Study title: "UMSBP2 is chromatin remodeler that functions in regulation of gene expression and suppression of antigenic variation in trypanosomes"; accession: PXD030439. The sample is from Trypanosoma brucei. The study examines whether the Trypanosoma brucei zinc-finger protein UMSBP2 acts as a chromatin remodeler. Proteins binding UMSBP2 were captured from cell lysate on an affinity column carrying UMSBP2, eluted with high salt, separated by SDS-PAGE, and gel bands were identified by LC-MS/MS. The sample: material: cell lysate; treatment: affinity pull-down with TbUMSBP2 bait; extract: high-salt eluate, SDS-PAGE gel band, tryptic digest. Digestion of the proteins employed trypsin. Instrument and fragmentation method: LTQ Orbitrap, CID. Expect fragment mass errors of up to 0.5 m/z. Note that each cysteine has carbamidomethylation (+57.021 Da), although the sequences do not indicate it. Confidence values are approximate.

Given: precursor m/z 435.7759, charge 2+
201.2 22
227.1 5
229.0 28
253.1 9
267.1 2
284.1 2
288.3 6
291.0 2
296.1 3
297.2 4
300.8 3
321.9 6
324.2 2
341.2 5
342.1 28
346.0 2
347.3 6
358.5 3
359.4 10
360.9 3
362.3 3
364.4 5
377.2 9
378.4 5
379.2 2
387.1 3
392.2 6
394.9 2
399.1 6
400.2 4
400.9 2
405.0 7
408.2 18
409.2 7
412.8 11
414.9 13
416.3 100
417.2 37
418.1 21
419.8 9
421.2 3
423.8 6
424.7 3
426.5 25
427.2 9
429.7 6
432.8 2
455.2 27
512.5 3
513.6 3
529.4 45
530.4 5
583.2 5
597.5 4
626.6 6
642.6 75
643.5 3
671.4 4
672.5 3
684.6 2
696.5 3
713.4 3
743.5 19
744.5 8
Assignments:
201.2 → a2
229.0 → b2
288.3 → y2
324.2 → b3-H2O
341.2 → y3-H2O
342.1 → b3
359.4 → y3
416.3 → y4
417.2 → y4 iso1
426.5 → precursor-H2O(2+)
455.2 → b4
529.4 → y5
530.4 → y5 iso1
583.2 → b6
642.6 → y6
643.5 → y6 iso1
696.5 → b7
Peptide candidates: {"DILLGALR": "99%"}
Modified residues: none | Formula: C39H71N11O11 | Error: +4.4 ppm | Bonds covered: 6 of 7 | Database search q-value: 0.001 | Source protein: Thioredoxin, putative (Tb04.1H19.870, Q584E2) | Protein positions: 339-346 | Organism: Trypanosoma brucei | Neutral mass: 869.537 Da | Residues whose order the peaks leave open: D1-I2